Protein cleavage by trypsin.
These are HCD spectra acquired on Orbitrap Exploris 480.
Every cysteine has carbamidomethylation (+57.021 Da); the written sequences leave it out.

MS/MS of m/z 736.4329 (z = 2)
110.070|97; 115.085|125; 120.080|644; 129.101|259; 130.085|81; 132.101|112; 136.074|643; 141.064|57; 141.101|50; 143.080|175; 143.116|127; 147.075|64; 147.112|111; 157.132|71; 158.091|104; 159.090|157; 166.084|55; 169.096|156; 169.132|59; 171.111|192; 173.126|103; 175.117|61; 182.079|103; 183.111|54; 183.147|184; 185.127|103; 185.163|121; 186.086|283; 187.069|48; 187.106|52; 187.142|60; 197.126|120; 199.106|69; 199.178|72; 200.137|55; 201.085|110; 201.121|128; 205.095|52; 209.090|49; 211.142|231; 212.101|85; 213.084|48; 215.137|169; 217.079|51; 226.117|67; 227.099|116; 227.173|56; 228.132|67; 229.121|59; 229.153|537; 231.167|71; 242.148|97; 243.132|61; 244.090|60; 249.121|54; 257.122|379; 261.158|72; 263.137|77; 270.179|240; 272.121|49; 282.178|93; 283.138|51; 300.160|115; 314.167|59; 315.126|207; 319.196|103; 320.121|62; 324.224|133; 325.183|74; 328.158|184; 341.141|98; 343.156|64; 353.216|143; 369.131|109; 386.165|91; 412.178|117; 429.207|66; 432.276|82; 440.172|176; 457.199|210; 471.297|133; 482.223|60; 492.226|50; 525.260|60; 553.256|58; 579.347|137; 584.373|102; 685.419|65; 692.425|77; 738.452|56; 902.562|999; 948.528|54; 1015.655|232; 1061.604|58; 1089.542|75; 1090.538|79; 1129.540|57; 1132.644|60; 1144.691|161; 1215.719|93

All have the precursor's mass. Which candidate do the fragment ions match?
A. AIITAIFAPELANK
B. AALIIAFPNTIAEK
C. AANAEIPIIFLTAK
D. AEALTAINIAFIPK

Result: C, AANAEIPIIFLTAK. Matches among the b and y ions: 3 for A, 2 for B, 13 for C and 3 for D.

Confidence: firm
Peaks accounted for: {"a2": 115.085, "imm. F": 120.080, "y1-H2O": 129.101, "y1-NH3": 130.085, "b2": 143.080, "y1": 147.112, "y2-H2O": 200.137, "y2-NH3": 201.121, "b3": 257.122, "internal AEI": 314.167, "internal NAE": 315.126, "y3": 319.196, "internal IPI": 324.224, "b4": 328.158, "internal ANAE": 386.165, "a5": 429.207, "y4": 432.276, "b5-NH3": 440.172, "b5": 457.199, "b6-NH3": 553.256, "y5": 579.347, "internal PIIFL": 584.373, "internal PIIFLT": 685.419, "y6": 692.425, "y8": 902.562, "y9": 1015.655, "y10": 1144.691, "y11": 1215.719}